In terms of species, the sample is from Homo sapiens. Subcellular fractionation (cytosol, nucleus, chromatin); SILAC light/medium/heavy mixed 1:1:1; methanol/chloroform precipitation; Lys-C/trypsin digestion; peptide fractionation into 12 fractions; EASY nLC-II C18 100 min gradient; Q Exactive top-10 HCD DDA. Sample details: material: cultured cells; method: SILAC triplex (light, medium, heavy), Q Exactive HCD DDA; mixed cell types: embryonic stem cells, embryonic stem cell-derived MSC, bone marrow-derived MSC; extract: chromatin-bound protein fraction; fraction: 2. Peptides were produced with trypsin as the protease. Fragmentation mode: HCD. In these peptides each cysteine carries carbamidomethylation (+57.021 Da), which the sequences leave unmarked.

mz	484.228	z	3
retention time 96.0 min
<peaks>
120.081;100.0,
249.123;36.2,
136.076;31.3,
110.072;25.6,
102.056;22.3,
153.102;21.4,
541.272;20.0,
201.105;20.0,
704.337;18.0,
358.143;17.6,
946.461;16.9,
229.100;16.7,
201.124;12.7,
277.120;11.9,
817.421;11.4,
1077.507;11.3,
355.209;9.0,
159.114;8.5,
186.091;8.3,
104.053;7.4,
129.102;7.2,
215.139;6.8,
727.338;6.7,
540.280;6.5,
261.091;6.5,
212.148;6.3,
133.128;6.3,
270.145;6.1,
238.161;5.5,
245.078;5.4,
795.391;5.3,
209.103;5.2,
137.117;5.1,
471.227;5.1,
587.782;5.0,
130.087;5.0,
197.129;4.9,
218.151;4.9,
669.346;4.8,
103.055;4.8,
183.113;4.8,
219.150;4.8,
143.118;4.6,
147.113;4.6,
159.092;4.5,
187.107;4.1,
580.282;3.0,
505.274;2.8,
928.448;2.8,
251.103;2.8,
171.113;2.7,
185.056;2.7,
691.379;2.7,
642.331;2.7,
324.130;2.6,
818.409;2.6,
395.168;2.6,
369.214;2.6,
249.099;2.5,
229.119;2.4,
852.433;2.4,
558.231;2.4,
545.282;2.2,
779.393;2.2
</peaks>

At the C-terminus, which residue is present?
The residue is lysine (K).

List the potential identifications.
FEPMELYGEHAK
Assignment confidence: 0.99

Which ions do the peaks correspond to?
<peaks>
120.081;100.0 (immonium F),
249.123;36.2 (a2),
136.076;31.3 (immonium Y),
110.072;25.6 (immonium H),
102.056;22.3 (immonium E),
153.102;21.4 (unknown),
541.272;20.0 (y5),
201.105;20.0 (int(PM-CO)),
704.337;18.0 (y6),
358.143;17.6 (int(EPM)),
946.461;16.9 (y8),
229.100;16.7 (int(PM)),
201.124;12.7 (y2-NH3),
277.120;11.9 (b2),
817.421;11.4 (y7),
1077.507;11.3 (y9),
355.209;9.0 (y3),
159.114;8.5 (unknown),
186.091;8.3 (unknown),
104.053;7.4 (immonium M),
129.102;7.2 (y1-H2O),
215.139;6.8 (unknown),
727.338;6.7 (unknown),
540.280;6.5 (unknown),
261.091;6.5 (int(ME)),
212.148;6.3 (unknown),
133.128;6.3 (unknown),
270.145;6.1 (unknown),
238.161;5.5 (unknown),
245.078;5.4 (unknown),
795.391;5.3 (unknown),
209.103;5.2 (int(HA)),
137.117;5.1 (unknown),
471.227;5.1 (int(PMEL)),
587.782;5.0 (y10++),
130.087;5.0 (y1-NH3),
197.129;4.9 (unknown),
218.151;4.9 (y2),
669.346;4.8 (unknown),
103.055;4.8 (unknown),
183.113;4.8 (unknown),
219.150;4.8 (unknown),
143.118;4.6 (unknown),
147.113;4.6 (y1),
159.092;4.5 (unknown),
187.107;4.1 (unknown),
580.282;3.0 (unknown),
505.274;2.8 (unknown),
928.448;2.8 (y8-H2O),
251.103;2.8 (unknown),
171.113;2.7 (unknown),
185.056;2.7 (unknown),
691.379;2.7 (unknown),
642.331;2.7 (unknown),
324.130;2.6 (int(GEH)),
818.409;2.6 (unknown),
395.168;2.6 (int(GEHA)),
369.214;2.6 (unknown),
249.099;2.5 (unknown),
229.119;2.4 (unknown),
852.433;2.4 (unknown),
558.231;2.4 (unknown),
545.282;2.2 (unknown),
779.393;2.2 (unknown)
</peaks>

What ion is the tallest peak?
m/z 120.081 is identified as immonium F, representing the immonium ion of phenylalanine.

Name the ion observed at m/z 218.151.
m/z 218.151: y2, the last 2 residues (AK), charge 1+.